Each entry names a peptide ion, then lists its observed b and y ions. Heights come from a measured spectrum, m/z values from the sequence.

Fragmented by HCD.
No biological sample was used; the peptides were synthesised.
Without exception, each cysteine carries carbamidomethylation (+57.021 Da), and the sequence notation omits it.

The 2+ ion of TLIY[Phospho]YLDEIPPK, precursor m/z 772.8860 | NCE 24
147.11	1	y1
215.14	36	b2
244.17	7	y2
328.22	13	b3
341.22	95	y3
454.30	6	y4
571.25	13	b4
583.34	3	y5
665.82	100	y10 2+
698.37	14	y6
722.36	6	y11 2+
734.32	6	b5
811.46	9	y7
847.40	7	b6
962.43	4	b7
974.52	20	y8
1091.47	16	b8
1204.55	26	b9
1217.55	47	y9
1330.63	29	y10

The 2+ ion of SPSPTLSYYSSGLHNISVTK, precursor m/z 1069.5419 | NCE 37
147.11	11	y1
185.09	100	b2
248.16	50	y2
272.12	44	b3
347.23	17	y3
369.18	10	b4
434.26	41	y4
470.22	12	b5
547.34	11	y5
583.31	13	b6
653.34	10	y12 2+
661.39	34	y6
739.35	8	b14 2+
778.39	11	y14 2+
798.45	50	y7
968.55	13	y9
1055.58	33	y10
1142.62	53	y11
1305.68	60	y12
1468.74	33	y13
1555.78	47	y14

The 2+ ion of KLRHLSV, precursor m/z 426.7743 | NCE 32
118.09	20	y1
205.12	84	y2
268.18	26	b4 2+
318.20	3	y3
324.72	86	b5 2+
368.23	81	b6 2+
398.29	21	b3
455.26	8	y4
535.35	49	b4
611.36	56	y5
648.43	38	b5
724.45	100	y6
735.46	10	b6

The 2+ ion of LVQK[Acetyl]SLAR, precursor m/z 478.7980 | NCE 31
175.12	9	y1
213.16	18	b2
246.16	10	y2
308.69	1	y5 2+
341.22	4	b3
359.24	7	y3
372.72	14	y6 2+
422.26	7	y7 2+
446.27	41	y4
511.32	1	b4
616.38	41	y5
744.44	100	y6
843.50	12	y7

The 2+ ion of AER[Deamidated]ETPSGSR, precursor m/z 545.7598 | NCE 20
201.09	48	b2
358.17	29	b3
445.72	95	y8 2+
487.21	19	b4
503.26	100	y5
510.24	4	y9 2+
588.26	27	b5
604.30	59	y6
733.35	79	y7
890.43	20	y8

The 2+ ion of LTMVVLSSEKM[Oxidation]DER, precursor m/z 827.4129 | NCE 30
175.12	20	y1
215.14	15	b2
304.16	91	y2
346.18	27	b3
419.19	4	y3
445.25	53	b4
544.32	32	b5
555.76	5	y9 2+
605.29	22	y10 2+
654.83	21	y11 2+
657.40	5	b6
694.32	13	y5
720.35	47	y12 2+
770.87	25	y13 2+
823.36	7	y6
910.39	33	y7
997.43	97	y8
1110.51	100	y9
1209.58	73	y10
1308.65	7	y11
1350.66	24	b12

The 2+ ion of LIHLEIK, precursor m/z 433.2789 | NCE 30
147.11	55	y1
227.18	14	b2
260.20	37	y2
320.19	100	y5 2+
364.23	25	b3
376.74	18	y6 2+
389.24	14	y3
502.32	31	y4
606.36	29	b5
639.38	90	y5
719.45	7	b6
752.47	8	y6

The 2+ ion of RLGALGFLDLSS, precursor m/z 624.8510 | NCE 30
106.05	4	y1
193.08	34	y2
270.19	1	b2
306.17	3	y3
358.22	9	b7 2+
398.25	5	b4
414.76	7	b8 2+
472.27	17	b9 2+
511.34	12	b5
528.81	3	b10 2+
568.36	14	b6
572.33	9	b11 2+
715.42	35	b7
828.51	18	b8
943.54	100	b9
1056.62	27	b10
1143.65	1	b11

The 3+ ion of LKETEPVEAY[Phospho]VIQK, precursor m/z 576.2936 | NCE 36
147.11	58	y1
242.19	26	b2
275.17	63	y2
349.69	66	b6 2+
371.23	28	b3
388.26	79	y3
399.22	5	b7 2+
401.20	23	y6 2+
472.28	13	b4
487.32	39	y4
563.78	12	y9 2+
601.32	94	b5
698.37	34	b6
730.35	70	y5
797.44	34	b7
801.39	100	y6
926.48	11	b8
930.43	54	y7
997.52	4	b9
1029.50	15	y8
1126.55	5	y9

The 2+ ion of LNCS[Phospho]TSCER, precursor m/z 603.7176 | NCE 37
175.12	40	y1
228.13	65	b2
304.16	24	y2
464.19	40	y3
490.15	14	y7 2+
551.22	100	y4
652.27	88	y5
819.27	24	y6

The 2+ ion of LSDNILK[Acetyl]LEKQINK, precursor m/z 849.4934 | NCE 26
147.11	20	y1
201.12	6	b2
261.16	94	y2
316.15	6	b3
374.24	34	y3
430.19	57	b4
502.30	30	y4
543.28	70	b5
578.36	10	y9 2+
598.85	2	b10 2+
630.39	48	y5
634.90	10	y10 2+
656.36	20	b6
662.88	27	b11 2+
691.92	68	y11 2+
719.42	7	b12 2+
749.44	47	y12 2+
759.44	53	y6
776.44	14	b13 2+
792.95	48	y13 2+
826.47	41	b7
872.52	86	y7
939.55	19	b8
1042.63	85	y8
1068.59	21	b9
1155.71	100	y9
1196.69	10	b10
1268.79	11	y10
1324.75	30	b11
1382.84	3	y11
1437.83	50	b12
1497.86	4	y12
1551.87	9	b13